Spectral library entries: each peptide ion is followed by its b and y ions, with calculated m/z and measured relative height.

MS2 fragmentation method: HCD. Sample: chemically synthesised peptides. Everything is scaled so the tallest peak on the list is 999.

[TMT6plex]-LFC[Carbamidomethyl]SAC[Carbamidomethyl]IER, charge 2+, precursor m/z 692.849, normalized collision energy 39
• 175.119|999 y1
• 304.162|80 y2
• 343.254|519 b1
• 417.246|70 y3
• 490.323|170 b2
• 577.276|40 y4
• 648.313|50 y5
• 650.353|120 b3
• 735.345|90 y6
• 737.385|160 b4
• 808.422|210 b5
• 895.376|90 y7
• 968.453|170 b6
• 1042.444|200 y8
• 1081.537|30 b7
• 1210.580|60 b8

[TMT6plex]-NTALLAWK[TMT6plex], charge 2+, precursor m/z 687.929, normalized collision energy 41
• 344.213|470 b1
• 376.276|529 y1
• 445.261|539 b2
• 516.298|999 b3
• 562.355|470 y2
• 629.382|879 b4
• 633.392|390 y3
• 742.466|480 b5
• 746.476|190 y4
• 813.503|250 b6
• 859.560|90 y5
• 930.597|50 y6
• 999.582|20 b7
• 1031.645|30 y7

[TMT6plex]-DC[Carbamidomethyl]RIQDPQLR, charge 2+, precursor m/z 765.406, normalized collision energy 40
• 175.119|230 y1
• 288.203|30 y2
• 345.197|50 b1
• 416.262|10 y3
• 505.228|20 b2
• 509.253|130 b6^2+
• 513.314|999 y4
• 593.311|90 y9^2+
• 621.809|20 b8^2+
• 661.329|30 b3
• 756.400|30 y6
• 869.484|20 y7
• 902.472|30 b5
• 1017.498|300 b6

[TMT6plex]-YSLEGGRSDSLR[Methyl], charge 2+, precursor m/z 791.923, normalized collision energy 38
• 189.135|929 y1
• 302.219|80 y2
• 389.251|999 y3
• 393.234|290 b1
• 431.230|140 y8^2+
• 480.266|230 b2
• 495.752|30 y9^2+
• 496.772|50 b7^2+
• 504.278|60 y4
• 552.294|50 y10^2+
• 591.310|90 y5
• 593.350|170 b3
• 595.810|60 y11^2+
• 597.801|280 b9^2+
• 641.317|70 b10^2+
• 697.859|120 b11^2+
• 722.392|310 b4
• 779.414|70 b5
• 804.432|30 y7
• 836.435|60 b6
• 861.454|120 y8
• 992.536|40 b7
• 1103.580|20 y10
• 1190.612|50 y11
• 1194.595|420 b9
• 1281.627|60 b10
• 1394.711|110 b11

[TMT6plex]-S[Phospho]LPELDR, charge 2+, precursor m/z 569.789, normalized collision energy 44
• 175.119|999 y1
• 290.146|50 y2
• 315.166|20 y5^2+
• 397.169|130 b1
• 403.230|230 y3
• 510.253|30 b2
• 532.273|30 y4
• 629.325|240 y5
• 736.348|50 b4
• 742.409|70 y6

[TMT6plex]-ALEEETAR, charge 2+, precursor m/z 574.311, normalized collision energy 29
• 175.119|979 y1
• 301.207|519 b1
• 347.204|999 y3
• 414.291|310 b2
• 476.246|330 y4
• 543.334|270 b3
• 605.289|290 y5
• 672.377|759 b4
• 734.332|210 y6
• 801.419|969 b5
• 847.416|210 y7
• 902.467|669 b6
• 973.504|679 b7

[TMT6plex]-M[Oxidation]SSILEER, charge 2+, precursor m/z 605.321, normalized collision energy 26
• 175.119|400 y1
• 304.162|999 y2
• 377.206|70 b1
• 433.204|10 y3
• 464.238|20 b2
• 546.288|20 y4
• 659.372|20 y5
• 664.354|110 b4
• 746.404|60 y6
• 777.438|100 b5
• 833.436|100 y7
• 906.480|450 b6
• 1035.523|140 b7

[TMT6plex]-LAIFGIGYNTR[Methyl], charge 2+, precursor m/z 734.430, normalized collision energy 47
• 189.135|549 y1
• 290.182|120 y2
• 343.254|989 b1
• 404.225|40 y3
• 414.291|999 b2
• 527.375|470 b3
• 567.289|30 y4
• 624.310|60 y5
• 674.444|180 b4
• 731.465|410 b5
• 737.394|20 y6
• 794.416|50 y7
• 844.549|50 b6
• 901.571|100 b7
• 941.484|60 y8
• 1054.568|10 y9
• 1125.605|40 y10

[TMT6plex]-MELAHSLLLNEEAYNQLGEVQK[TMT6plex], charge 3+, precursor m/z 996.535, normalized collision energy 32
• 361.211|20 b1
• 376.276|330 y1
• 406.220|130 b5^2+
• 449.736|450 b6^2+
• 490.253|60 b2
• 504.334|460 y2
• 506.278|450 b7^2+
• 562.820|629 b8^2+
• 603.403|320 y3
• 619.362|200 b9^2+
• 654.361|20 y9^2+
• 674.374|230 b4
• 676.384|270 b10^2+
• 732.445|170 y4
• 740.905|390 b11^2+
• 789.467|999 y5
• 805.427|519 b12^2+
• 811.433|190 b5
• 818.923|10 y12^2+
• 840.945|490 b13^2+
• 898.465|130 b6
• 902.551|450 y6
• 922.477|90 b14^2+
• 979.498|150 b15^2+
• 989.028|90 y15^2+
• 1011.549|130 b7
• 1030.609|170 y7
• 1043.527|160 b16^2+
• 1100.069|40 b17^2+
• 1124.634|190 b8
• 1144.652|270 y8
• 1193.102|20 b19^2+
• 1237.718|140 b9
• 1307.716|190 y9
• 1351.760|40 b10
• 1378.753|120 y10
• 1480.803|40 b11
• 1507.795|50 y11
• 1609.846|30 b12
• 1636.838|30 y12
• 1680.883|30 b13
• 1750.881|30 y13
• 1863.965|10 y14

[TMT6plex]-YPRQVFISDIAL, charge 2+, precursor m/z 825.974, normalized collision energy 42
• 132.102|70 y1
• 203.139|70 y2
• 393.234|140 b1
• 510.795|140 b6^2+
• 567.337|60 b7^2+
• 610.853|60 b8^2+
• 646.387|30 b3
• 668.367|999 b9^2+
• 724.909|30 b10^2+
• 760.427|10 b11^2+
• 774.446|10 b4
• 873.514|20 b5
• 1020.583|40 b6
• 1258.715|20 y11
• 1335.726|140 b9